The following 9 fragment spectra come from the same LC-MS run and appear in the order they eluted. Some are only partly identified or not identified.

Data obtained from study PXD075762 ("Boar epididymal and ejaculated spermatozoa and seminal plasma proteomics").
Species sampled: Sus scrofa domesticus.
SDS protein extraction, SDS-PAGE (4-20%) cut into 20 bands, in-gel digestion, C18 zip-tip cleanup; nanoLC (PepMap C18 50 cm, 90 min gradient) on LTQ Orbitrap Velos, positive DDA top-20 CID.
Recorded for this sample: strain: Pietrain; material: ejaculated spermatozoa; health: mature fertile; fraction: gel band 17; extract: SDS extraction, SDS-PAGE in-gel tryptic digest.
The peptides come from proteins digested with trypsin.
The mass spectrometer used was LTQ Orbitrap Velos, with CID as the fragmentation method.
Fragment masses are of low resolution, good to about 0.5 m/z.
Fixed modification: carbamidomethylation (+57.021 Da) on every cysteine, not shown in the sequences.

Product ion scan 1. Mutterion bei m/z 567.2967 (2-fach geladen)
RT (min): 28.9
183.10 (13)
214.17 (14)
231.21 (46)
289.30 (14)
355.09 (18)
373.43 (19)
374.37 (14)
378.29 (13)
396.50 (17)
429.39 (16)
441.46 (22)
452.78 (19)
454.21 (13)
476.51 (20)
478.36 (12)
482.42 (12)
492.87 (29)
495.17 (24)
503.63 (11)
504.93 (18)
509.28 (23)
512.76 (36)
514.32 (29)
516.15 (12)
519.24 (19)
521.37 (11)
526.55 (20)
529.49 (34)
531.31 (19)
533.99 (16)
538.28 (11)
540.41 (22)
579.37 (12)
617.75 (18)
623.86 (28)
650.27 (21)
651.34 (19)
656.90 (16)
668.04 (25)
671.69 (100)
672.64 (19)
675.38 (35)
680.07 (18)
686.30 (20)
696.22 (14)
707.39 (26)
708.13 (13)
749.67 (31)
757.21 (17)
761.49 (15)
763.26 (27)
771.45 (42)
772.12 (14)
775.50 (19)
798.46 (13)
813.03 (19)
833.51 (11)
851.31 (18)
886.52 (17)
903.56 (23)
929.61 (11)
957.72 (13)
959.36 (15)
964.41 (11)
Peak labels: no assignments
Possible identities: unassigned

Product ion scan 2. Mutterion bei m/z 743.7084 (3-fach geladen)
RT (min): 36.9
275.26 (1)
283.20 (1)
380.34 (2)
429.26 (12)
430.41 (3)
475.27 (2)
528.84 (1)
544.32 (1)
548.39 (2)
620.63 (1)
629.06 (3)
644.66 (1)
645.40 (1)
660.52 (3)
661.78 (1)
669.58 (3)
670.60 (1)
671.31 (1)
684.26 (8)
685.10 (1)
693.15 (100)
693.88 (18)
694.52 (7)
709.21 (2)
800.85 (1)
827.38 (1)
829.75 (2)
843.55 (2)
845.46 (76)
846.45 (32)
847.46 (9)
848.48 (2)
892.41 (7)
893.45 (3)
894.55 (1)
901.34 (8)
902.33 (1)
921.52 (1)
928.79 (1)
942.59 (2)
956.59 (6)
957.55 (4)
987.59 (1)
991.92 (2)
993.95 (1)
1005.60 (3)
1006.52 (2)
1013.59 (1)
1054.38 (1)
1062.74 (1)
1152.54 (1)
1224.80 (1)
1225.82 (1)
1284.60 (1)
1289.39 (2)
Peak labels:
| m/z | ion |
|---|---|
| 429.26 | y4 |
| 892.41 | y8 |
| 1005.60 | y9 |
| 693.15 | y13^2+ |
| 991.92 | y19^2+ |
| 845.46 | b8 |
| 669.58 | b13^2+ |
| 843.55 | b16^2+ |
| 901.34 | b17^2+ |
| 660.52 | b13-H2O^2+ |
| 684.26 | y13-H2O^2+ or y13-NH3^2+ |
| 430.41 | y4 M+1 |
| 846.45 | b8 M+1 |
| 893.45 | y8 M+1 |
| 1006.52 | y9 M+1 |
Possible identities:
1. SCGGVLRDPPGKIFNSDGPQK (prob. 0.90)
Chemical formula: C95H153N29O31S; Precursor error: +1.2 ppm; Backbone bonds with an ion: 6 of 20; Order not shown by the fragments: S1-C2, G3-D8, P9-K12, F14-S16, G18-K21

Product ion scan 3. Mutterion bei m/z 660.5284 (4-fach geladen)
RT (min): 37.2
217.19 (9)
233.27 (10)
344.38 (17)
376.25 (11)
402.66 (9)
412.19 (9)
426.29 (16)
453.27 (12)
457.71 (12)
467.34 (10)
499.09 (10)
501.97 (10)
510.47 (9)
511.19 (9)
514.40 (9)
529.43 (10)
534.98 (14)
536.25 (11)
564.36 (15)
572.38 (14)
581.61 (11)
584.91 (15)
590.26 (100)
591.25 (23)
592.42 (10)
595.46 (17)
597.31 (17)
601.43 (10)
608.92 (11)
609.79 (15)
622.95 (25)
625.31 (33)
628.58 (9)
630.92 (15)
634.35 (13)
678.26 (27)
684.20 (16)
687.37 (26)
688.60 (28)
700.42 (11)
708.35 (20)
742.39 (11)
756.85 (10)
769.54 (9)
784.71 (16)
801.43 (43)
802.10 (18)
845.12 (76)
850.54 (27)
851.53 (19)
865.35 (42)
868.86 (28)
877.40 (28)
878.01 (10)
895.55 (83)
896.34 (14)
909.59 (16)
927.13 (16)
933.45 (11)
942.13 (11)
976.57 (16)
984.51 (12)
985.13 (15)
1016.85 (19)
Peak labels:
| m/z | ion |
|---|---|
| 601.43 | y5 |
| 688.60 | y6 |
| 851.53 | y7 |
| 628.58 | y10^2+ |
| 708.35 | y11^2+ |
| 801.43 | y12^2+ |
| 845.12 | y13^2+ |
| 895.55 | y14^2+ |
| 590.26 | b4 |
| 687.37 | b5 |
| 344.38 | b5^2+ |
| 756.85 | b11^2+ |
| 976.57 | b14^2+ |
| 933.45 | b7-H2O |
| 591.25 | b4 M+1 |
Possible identities:
1. HYCEPYTSWCQEM[+15.9949]YSQTKPK (prob. 0.99)
Chemical formula: C115H163N29O37S3; Precursor error: -3.1 ppm; Backbone bonds with an ion: 11 of 19; Protein match: MICOS complex subunit (APOO, A0A8D1MC70); Position in protein: 69-88; Order not shown by the fragments: H1-E4, E12-M13, Q16-K20

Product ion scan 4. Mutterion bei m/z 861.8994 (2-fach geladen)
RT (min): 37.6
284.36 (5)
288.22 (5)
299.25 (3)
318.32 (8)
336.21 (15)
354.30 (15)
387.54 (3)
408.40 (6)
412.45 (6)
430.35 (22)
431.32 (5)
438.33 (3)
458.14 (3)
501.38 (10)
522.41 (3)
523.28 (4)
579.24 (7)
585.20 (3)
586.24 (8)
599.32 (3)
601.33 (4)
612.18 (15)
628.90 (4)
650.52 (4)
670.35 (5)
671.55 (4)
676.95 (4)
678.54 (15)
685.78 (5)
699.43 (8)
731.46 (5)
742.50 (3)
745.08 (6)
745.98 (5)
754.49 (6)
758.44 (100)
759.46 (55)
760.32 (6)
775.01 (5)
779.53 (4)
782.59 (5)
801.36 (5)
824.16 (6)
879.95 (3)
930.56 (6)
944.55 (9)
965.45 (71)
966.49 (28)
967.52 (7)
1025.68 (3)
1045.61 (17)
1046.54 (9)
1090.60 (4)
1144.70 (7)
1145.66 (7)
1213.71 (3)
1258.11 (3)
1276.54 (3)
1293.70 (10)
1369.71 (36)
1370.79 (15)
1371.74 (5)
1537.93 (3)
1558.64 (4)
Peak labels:
| m/z | ion |
|---|---|
| 430.35 | y3 |
| 501.38 | y4 |
| 758.44 | y6 |
| 944.55 | y8 |
| 1045.61 | y9 |
| 1144.70 | y10 |
| 1369.71 | y12 |
| 354.30 | b3 |
| 579.24 | b5 |
| 678.54 | b6 |
| 779.53 | b7 |
| 965.45 | b9 |
| 612.18 | b11^2+ |
| 1293.70 | b12 |
| 336.21 | b3-H2O |
| 1276.54 | b12-NH3 |
| 650.52 | a6 |
| 431.32 | y3 M+1 |
| 759.46 | y6 M+1 |
| 966.49 | b9 M+1 |
| 1046.54 | y9 M+1 |
| 1145.66 | y10 M+1 |
| 1370.79 | y12 M+1 |
Possible identities:
1. SEHPQVTADPCAPWK (prob. 0.99)
Chemical formula: C75H111N21O24S; Precursor error: +0.6 ppm; Backbone bonds with an ion: 7 of 14; Order not shown by the fragments: S1-H3, P4-Q5, A8-D9, P10-C11, P13-K15

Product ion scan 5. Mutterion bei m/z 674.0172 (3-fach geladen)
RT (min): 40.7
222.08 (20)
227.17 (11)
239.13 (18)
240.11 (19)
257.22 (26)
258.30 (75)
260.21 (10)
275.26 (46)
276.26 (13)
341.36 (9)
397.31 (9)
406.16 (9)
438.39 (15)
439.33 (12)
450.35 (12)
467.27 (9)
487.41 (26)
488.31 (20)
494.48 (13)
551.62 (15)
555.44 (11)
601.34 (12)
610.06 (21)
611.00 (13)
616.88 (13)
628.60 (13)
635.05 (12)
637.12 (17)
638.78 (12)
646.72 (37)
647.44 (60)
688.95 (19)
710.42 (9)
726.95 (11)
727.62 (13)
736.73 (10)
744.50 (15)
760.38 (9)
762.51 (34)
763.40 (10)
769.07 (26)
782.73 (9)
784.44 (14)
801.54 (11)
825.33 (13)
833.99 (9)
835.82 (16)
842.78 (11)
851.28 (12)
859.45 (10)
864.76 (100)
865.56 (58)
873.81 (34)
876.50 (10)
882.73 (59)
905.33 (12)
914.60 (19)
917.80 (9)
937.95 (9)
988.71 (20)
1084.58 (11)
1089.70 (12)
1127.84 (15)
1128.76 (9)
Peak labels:
| m/z | ion |
|---|---|
| 275.26 | y2 |
| 487.41 | y4 |
| 762.51 | y6 |
| 438.39 | y7^2+ |
| 988.71 | y8 |
| 1089.70 | y9 |
| 638.78 | y10^2+ |
| 688.95 | y11^2+ |
| 769.07 | y12^2+ |
| 882.73 | y14^2+ |
| 257.22 | b2 |
| 873.81 | b14^2+ |
| 744.50 | y6-H2O |
| 864.76 | b14-H2O^2+ |
| 763.40 | y6 M+1 |
Possible identities:
1. QKNLCTWTILM[+15.9949]KPDQK (prob. 0.99)
Chemical formula: C88H146N24O26S2; Precursor error: +0.8 ppm; Backbone bonds with an ion: 10 of 15; Order not shown by the fragments: Q1-K2, N3-L4, M11-K12, P13-D14, Q15-K16

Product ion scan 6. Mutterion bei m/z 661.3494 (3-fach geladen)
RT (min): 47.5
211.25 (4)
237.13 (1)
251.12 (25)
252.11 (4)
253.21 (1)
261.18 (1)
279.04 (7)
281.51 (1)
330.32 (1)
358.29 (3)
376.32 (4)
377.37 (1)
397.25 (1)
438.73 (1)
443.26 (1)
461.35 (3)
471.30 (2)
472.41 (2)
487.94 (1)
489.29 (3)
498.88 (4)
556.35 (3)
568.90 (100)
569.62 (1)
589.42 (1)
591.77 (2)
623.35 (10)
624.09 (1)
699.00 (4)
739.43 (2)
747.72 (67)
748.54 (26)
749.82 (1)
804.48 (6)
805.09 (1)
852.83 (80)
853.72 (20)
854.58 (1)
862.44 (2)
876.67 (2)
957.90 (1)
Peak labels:
| m/z | ion |
|---|---|
| 556.35 | y10^2+ |
| 699.00 | y13^2+ |
| 498.88 | y14^3+ |
| 852.83 | y16^2+ |
| 568.90 | y16^3+ |
| 623.35 | y17^3+ |
| 279.04 | b2 |
| 376.32 | b3 |
| 489.29 | b4 |
| 358.29 | b3-H2O |
| 251.12 | a2 |
| 461.35 | a4 |
| 747.72 | y14^2+ or y7 |
| 377.37 | b3 M+1 |
Possible identities:
1. DYPLPDVAHVKNLSASQK (prob. 0.99)
Chemical formula: C88H140N24O28; Precursor error: -0.3 ppm; Backbone bonds with an ion: 6 of 17; Order not shown by the fragments: D6-A8, H9-K18

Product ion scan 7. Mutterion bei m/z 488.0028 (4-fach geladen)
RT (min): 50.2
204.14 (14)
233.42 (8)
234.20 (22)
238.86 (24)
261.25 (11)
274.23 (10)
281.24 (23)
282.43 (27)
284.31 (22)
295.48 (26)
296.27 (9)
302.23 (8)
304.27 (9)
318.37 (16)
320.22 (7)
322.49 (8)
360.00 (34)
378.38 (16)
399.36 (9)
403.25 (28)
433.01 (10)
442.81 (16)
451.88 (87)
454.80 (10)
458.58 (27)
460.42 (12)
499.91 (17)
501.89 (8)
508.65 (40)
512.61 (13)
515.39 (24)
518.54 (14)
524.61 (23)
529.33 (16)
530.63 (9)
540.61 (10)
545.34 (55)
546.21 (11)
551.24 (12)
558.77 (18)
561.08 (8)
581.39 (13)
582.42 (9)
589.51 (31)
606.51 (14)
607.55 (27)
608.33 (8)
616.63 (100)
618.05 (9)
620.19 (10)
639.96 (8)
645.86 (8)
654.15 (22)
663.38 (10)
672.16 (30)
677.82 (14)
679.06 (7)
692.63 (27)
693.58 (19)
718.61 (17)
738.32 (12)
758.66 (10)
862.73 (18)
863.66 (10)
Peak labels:
| m/z | ion |
|---|---|
| 451.88 | y7^2+ |
| 508.65 | y8^2+ |
| 558.77 | y9^2+ |
| 616.63 | y10^2+ |
| 238.86 | b5^2+ |
| 589.51 | b6 |
| 360.00 | b7^2+ |
| 304.27 | y2 or b3-H2O |
| 524.61 | b10^2+ or y13^3+ |
Possible identities:
1. IHAGPLEDTLFLNHSER (prob. 0.98)
Chemical formula: C86H133N25O27; Precursor error: +0.9 ppm; Backbone bonds with an ion: 6 of 16; Order not shown by the fragments: I1-P5, F11-R17

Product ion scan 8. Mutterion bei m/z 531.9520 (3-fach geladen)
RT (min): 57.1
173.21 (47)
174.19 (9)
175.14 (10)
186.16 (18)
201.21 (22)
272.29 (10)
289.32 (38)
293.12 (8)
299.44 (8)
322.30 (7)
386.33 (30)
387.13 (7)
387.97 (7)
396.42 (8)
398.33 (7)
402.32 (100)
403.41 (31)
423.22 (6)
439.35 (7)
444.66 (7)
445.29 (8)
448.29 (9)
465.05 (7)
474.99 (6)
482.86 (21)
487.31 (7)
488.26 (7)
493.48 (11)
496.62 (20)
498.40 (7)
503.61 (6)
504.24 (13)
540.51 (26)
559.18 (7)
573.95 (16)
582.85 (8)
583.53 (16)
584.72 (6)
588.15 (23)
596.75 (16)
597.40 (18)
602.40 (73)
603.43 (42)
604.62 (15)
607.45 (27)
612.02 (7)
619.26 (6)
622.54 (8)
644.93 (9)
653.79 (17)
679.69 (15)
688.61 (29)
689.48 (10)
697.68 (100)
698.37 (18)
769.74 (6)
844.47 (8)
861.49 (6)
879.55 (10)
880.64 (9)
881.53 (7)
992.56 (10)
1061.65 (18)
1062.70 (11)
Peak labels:
| m/z | ion |
|---|---|
| 175.14 | y1 |
| 289.32 | y2 |
| 402.32 | y3 |
| 602.40 | y5 |
| 1061.65 | y9 |
| 697.68 | y12^2+ |
| 201.21 | b2 |
| 386.33 | b4 |
| 879.55 | b8 |
| 992.56 | b9 |
| 540.51 | b10^2+ |
| 653.79 | b12^2+ |
| 498.40 | y4-NH3 |
| 688.61 | y12-H2O^2+ |
| 861.49 | b8-H2O |
| 173.21 | a2 |
| 387.13 | b4 M+1 |
| 403.41 | y3 M+1 |
| 1062.70 | y9 M+1 |
Possible identities:
1. SLGKFCEGLSILNR (prob. 0.99)
Chemical formula: C69H116N20O21S; Precursor error: -0.2 ppm; Backbone bonds with an ion: 9 of 13; Order not shown by the fragments: S1-L2, G3-K4, C6-G8

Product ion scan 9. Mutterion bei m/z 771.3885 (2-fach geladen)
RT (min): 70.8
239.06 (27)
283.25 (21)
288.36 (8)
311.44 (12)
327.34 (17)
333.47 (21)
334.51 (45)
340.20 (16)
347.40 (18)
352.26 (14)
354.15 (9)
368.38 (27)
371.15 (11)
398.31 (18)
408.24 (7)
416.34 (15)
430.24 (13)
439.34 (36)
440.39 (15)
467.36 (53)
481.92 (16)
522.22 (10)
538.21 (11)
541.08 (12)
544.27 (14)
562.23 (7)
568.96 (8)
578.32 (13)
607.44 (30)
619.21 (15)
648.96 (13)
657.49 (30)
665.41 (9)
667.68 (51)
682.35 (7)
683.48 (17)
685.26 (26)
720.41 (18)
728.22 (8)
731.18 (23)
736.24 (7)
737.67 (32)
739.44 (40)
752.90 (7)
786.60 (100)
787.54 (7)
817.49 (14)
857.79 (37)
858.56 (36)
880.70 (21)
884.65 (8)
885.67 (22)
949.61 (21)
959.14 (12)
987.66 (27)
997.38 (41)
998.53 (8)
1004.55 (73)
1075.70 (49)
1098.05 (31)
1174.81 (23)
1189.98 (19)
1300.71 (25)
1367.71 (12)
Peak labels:
| m/z | ion |
|---|---|
| 288.36 | y2 |
| 416.34 | y3 |
| 544.27 | y4 |
| 657.49 | y5 |
| 786.60 | y6 |
| 857.79 | y7 |
| 1004.55 | y8 |
| 1075.70 | y9 |
| 1174.81 | y10 |
| 311.44 | b4 |
| 368.38 | b5 |
| 467.36 | b6 |
| 685.26 | b8 |
| 885.67 | b10 |
| 1367.71 | b14 |
| 398.31 | y3-H2O |
| 987.66 | y8-NH3 |
| 739.44 | b9-NH3 |
| 283.25 | a4 |
| 340.20 | a5 |
| 439.34 | a6 |
| 787.54 | y6 M+1 |
Possible identities:
1. [-17.0265]-QGAAGVAM[+15.9949]AELQQLR (prob. 0.99)
Chemical formula: C64H108N20O22S; Precursor error: -2.8 ppm; Backbone bonds with an ion: 11 of 14; Order not shown by the fragments: Q1-A4